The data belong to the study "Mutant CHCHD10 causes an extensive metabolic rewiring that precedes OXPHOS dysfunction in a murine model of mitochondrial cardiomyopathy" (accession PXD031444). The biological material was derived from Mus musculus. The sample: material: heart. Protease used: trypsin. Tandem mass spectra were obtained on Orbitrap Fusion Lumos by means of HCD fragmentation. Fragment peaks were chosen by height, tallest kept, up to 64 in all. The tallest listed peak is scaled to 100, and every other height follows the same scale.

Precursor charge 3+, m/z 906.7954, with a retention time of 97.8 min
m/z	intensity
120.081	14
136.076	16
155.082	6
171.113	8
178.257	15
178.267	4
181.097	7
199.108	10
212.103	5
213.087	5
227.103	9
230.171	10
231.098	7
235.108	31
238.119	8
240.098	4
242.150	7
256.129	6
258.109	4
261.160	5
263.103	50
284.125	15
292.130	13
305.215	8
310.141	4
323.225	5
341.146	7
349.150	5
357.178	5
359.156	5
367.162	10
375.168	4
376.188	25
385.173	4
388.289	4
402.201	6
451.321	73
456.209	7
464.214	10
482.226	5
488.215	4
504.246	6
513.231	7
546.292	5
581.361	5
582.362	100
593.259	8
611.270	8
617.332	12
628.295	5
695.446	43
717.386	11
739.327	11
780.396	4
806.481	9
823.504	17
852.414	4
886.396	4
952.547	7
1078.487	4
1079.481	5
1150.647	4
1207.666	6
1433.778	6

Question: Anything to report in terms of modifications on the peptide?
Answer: Yes (a TMTpro tag on K21).

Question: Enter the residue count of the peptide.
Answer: 21 amino acid residues.

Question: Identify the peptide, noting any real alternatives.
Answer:
1) DFLLGAYQTEFPEGPTEQLMK[TMTpro] [confident]

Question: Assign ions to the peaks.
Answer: 120.081 (imm(F)), 136.076 (imm(Y)), 155.082 (int GP), 171.113 (int LG), 181.097 (int PT-H2O), 199.108 (int PT), 213.087 (int TE-H2O), 227.103 (int PE), 231.098 (int TE), 235.108 (a2+), 238.119 (int GPT-H2O), 240.098 (int EQ-H2O), 242.150 (int QL), 256.129 (int GPT), 258.109 (int EQ), 261.160 (int FL), 263.103 (b2+), 284.125 (int PEG), 292.130 (int YQ), 305.215 (intact tag), 341.146 (int QTE-H2O), 359.156 (int QTE), 376.188 (b3+), 385.173 (int EGPT), 451.321 (y1+), 456.209 (int PTEQ), 464.214 (int AYQT), 482.226 (int PEGPT), 546.292 (b5+), 582.362 (y2+), 611.270 (int PEGPTE), 617.332 (b6+), 695.446 (y3+), 717.386 (y10++), 780.396 (b7+), 806.481 (y4-NH3+), 823.504 (y4+), 952.547 (y5+), 1150.647 (y7+), 1207.666 (y8+), 1433.778 (y10+)

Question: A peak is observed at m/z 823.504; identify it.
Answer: What appears at m/z 823.504 is y4+, namely the last 4 residues (QLMK), charge 1+.